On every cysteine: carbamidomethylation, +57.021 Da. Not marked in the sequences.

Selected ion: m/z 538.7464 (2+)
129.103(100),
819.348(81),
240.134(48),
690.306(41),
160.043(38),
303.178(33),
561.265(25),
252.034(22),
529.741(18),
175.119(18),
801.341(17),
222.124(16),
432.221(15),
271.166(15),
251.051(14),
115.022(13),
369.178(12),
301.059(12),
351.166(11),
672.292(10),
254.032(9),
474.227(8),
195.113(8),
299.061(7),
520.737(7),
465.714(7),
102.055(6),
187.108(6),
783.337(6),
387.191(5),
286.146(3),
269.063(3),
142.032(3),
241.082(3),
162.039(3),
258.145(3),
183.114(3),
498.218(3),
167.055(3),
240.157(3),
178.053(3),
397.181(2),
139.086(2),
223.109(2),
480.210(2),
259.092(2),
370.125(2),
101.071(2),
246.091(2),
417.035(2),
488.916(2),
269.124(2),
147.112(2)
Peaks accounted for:
ion	m/z
y6	819.348
b2-H2O	240.134
y5	690.306
y2	303.178
y4	561.265
p-H2O^2	529.741
y1	175.119
y6-H2O	801.341
y3	432.221
b3-H2O	369.178
y5-H2O	672.292
y7^2	474.227
y7-NH3^2	465.714
a1	102.055
b3	387.191
internal-EE-H2O	241.082
b2	258.145
b4-H2O	498.218
internal-EE	259.092
Imm-Q	101.071
Possible sequences:
- EKEEEEQR, almost certain, 99%
Elemental formula: C42H69N13O20
Precursor mass error: +0.1 ppm
Order not fixed by the main ion series: none

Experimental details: The sample derives from Homo sapiens. Experimental condition: strain: HEK293T; material: cell lysate; genotype: Flag-ACE2 overexpression; treatment: bait: Flag-ACE2; extract: anti-FLAG M2 immunoprecipitation, whole gel lane. Cleaved with trypsin. Instrument: Q Exactive HF, HCD.